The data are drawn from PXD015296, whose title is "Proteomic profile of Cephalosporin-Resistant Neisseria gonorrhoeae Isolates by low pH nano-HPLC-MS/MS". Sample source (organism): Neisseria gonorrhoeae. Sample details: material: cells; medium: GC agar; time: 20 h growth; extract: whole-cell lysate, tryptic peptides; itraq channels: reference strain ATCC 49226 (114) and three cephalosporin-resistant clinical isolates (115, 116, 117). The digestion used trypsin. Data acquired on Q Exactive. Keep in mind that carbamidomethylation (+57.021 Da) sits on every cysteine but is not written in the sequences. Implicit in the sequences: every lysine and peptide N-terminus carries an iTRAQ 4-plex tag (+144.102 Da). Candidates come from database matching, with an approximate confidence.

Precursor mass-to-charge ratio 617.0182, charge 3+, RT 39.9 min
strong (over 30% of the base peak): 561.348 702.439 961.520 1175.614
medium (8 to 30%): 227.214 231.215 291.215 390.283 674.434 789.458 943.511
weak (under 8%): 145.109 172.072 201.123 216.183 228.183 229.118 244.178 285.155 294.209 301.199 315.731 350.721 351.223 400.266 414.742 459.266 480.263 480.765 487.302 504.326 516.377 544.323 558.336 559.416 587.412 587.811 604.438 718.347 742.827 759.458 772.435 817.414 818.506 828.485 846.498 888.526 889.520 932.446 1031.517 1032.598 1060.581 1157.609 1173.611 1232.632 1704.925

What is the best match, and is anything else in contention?
VKADGSDVDIGNVK - near certain

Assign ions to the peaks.
291.215 y1, 390.283 y2, 504.326 y3, 561.348 y4, 674.434 y5, 789.458 y6, 888.526 y7, 244.178 b1, 516.377 b2, 587.412 b3, 294.209 b3++, 702.439 b4, 759.458 b5, 846.498 b6, 961.520 b7, 1060.581 b8, 1175.614 b9, 487.302 y3-NH3, 544.323 y4-NH3, 772.435 y6-NH3, 828.485 b6-H2O, 414.742 b6-H2O++, 943.511 b7-H2O, 1157.609 b9-H2O, 216.183 a1, 559.416 a3, 1032.598 a8, 172.072 internal GN, 201.123 internal DI-CO, 229.118 internal DI, 285.155 internal IGN, 459.266 internal KAD, 145.109 cleaved tag

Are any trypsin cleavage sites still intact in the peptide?
The number of missed sites is 1: after K2.